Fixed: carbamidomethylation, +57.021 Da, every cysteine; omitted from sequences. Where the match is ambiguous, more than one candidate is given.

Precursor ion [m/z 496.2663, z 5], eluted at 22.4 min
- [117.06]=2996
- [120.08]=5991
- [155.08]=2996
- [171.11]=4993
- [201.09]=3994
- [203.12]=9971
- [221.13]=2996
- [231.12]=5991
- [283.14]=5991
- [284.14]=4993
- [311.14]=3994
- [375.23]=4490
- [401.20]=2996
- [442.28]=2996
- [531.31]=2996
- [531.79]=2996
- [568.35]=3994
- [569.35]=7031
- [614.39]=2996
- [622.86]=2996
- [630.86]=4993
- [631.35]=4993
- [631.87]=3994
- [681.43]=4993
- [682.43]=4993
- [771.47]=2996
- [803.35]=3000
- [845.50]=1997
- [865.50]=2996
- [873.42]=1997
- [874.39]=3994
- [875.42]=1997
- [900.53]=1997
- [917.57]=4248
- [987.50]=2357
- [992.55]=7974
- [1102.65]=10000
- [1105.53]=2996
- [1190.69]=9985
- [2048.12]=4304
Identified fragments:
120.08	immonium F
203.12	a2
231.12	b2
284.14	b3-H2O
630.86	y11 2+
900.53	y7-NH3
917.57	y7
1102.65	y9
Possible sequences:
#1 MVAEVDMKEALASGQFRPLTRK (confidence 0.60)
#2 anything else (confidence 0.40)
Precursor neutral mass: 2476.295 Da

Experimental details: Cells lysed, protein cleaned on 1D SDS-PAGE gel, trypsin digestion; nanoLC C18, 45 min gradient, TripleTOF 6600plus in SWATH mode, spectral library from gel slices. Sample details: organism: Schwanniomyces etchellsii; strain: CECT 11406; material: yeast cells. Proteins were proteolysed with trypsin. Tandem mass spectra were obtained on TripleTOF 6600+.